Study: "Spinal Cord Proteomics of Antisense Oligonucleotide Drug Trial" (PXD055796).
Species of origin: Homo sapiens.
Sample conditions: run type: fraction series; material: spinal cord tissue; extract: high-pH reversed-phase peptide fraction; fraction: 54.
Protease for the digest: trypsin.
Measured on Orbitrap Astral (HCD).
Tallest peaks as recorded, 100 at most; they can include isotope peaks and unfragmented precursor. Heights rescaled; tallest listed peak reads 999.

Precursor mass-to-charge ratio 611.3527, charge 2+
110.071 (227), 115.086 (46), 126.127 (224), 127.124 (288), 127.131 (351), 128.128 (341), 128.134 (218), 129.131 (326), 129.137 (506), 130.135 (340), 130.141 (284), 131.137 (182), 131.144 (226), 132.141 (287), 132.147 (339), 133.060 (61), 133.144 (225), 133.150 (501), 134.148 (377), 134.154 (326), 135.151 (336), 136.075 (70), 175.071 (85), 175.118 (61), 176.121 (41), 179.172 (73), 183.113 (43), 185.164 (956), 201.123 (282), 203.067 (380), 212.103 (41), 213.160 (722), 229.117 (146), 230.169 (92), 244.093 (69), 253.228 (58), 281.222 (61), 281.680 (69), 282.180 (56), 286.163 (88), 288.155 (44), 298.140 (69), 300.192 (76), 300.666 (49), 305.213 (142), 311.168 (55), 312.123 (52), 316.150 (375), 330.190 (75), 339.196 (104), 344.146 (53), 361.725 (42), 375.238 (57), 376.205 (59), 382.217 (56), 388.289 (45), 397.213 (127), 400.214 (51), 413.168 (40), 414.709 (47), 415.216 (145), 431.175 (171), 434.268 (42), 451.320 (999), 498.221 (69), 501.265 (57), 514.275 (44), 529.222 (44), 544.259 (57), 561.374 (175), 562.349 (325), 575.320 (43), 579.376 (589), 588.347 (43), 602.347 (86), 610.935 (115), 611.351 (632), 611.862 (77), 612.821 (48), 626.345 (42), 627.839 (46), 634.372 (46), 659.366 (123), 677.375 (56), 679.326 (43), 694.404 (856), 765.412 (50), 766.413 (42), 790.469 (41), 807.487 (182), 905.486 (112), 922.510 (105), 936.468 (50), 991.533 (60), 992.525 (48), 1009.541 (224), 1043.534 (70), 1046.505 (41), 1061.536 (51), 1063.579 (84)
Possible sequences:
1. VLSDLDQK[TMTpro] 0.99
Modified residues: a TMTpro tag on K8; Theoretical neutral mass: 1220.6937 Da; Error: -2.3 ppm; Share of listed intensity explained: 80%; Backbone bonds with an ion: 6 of 7; Protein match: Tyrosine-protein phosphatase non-receptor type 23 (PTPN23, Q9H3S7); Position in protein: 643-650; Species: Homo sapiens; Measured neutral mass: 1220.691 Da; Residues whose order the peaks leave open: V1-L2
Assigned peaks: 451.320 [y1]; 579.376 [y2]; 694.404 [y3]; 807.487 [y4]; 922.510 [y5]; 1009.541 [y6]; 213.160 [b2]; 300.192 [b3]; 415.216 [b4]; 562.349 [y2-NH3]; 677.375 [y3-NH3]; 790.469 [y4-NH3]; 905.486 [y5-NH3]; 991.533 [y6-H2O]; 397.213 [b4-H2O]; 185.164 [a2]; 602.347 [p-H2O²⁺]; 611.351 [p²⁺]; 175.071 [int SD-CO]; 183.113 [int LS-H2O]; 201.123 [int LS]; 203.067 [int SD]; 229.117 [int DL]; 244.093 [int DQ]; 298.140 [int LSD-H2O]; 316.150 [int LSD]; 344.146 [int DLD]; 431.175 [int SDLD]; 305.213 [cleaved tag]; 126.127 [reporter ion]; 127.124 [reporter ion]; 127.131 [reporter ion]; 128.128 [reporter ion]; 128.134 [reporter ion]; 129.131 [reporter ion]; 129.137 [reporter ion]; 130.135 [reporter ion]; 130.141 [reporter ion]; 131.137 [reporter ion]; 131.144 [reporter ion]; 132.141 [reporter ion]; 132.147 [reporter ion]; 133.144 [reporter ion]; 133.150 [reporter ion]; 134.148 [reporter ion]; 134.154 [reporter ion]; 135.151 [reporter ion]